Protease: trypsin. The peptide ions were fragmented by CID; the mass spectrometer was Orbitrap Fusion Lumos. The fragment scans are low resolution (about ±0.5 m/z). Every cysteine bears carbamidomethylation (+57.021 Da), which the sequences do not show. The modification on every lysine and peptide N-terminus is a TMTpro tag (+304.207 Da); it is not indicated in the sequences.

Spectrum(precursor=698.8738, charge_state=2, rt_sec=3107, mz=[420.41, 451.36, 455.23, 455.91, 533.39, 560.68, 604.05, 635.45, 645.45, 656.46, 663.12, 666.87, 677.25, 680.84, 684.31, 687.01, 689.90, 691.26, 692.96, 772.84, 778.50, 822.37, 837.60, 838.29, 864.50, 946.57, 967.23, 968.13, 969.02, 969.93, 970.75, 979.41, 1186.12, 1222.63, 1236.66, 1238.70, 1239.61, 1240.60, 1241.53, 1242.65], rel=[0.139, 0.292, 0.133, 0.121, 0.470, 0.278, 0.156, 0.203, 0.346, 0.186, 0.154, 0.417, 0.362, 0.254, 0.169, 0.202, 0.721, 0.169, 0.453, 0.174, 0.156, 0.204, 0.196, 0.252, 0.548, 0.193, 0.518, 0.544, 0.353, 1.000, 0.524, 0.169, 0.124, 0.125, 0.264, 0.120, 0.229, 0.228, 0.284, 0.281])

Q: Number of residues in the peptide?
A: 10 residues.

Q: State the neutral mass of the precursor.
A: 1395.733 Da = 2 × (m/z − 1.00728).

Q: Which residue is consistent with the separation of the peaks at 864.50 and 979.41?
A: Gap 114.91: aspartate (D), residue mass 115.03.

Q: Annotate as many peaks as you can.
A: 451.36 (y3+) | 864.50 (y8+) | 979.41 (y9+) | 533.39 (b2+) | 677.25 (b4+) | 778.50 (b5+) | 946.57 (b7+) | 1222.63 (b9+) | 689.90 (p-H2O++)

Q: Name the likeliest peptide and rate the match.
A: LDGSTPAFER
Probability correct: 0.99

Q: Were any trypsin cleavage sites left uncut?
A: Missed sites: 0.

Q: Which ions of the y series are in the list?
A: y3, y8 and y9.

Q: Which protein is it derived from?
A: Helicase ARIP4 (RAD54L2, Q9Y4B4), residues 785 to 794.